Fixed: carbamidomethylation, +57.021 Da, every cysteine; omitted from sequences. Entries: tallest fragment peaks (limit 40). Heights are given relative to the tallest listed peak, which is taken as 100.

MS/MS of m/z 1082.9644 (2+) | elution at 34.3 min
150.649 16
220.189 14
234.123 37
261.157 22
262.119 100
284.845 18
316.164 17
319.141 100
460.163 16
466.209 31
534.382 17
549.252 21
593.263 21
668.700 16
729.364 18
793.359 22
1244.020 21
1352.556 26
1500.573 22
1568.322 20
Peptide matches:
  NFGFVTFNNSEDAENAM[Oxidation]NK - 90%
Formula: C92H133N25O34S
Theoretical neutral mass: 2163.9167 Da
Error: -1.2 ppm
Explained intensity: 63%
Backbone bonds with an ion: 7 of 18
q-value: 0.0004
Precursor neutral mass: 2163.914 Da
Annotated peaks: 261.157 y2 +NK, 593.263 y5 +NAM[Oxidation], 793.359 y7 +AE, 1352.556 y12, 262.119 b2 +NF, 319.141 b3 +G, 466.209 b4 +F, 234.123 a2

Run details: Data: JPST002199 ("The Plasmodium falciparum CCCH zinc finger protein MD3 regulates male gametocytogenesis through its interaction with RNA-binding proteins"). BioID proximity labelling in gametocytes, streptavidin enrichment of biotinylated proteins, then LC-MS/MS proteomics. Experimental condition: organism: Plasmodium falciparum. The proteins underwent trypsin digestion. How were the ions fragmented? By HCD.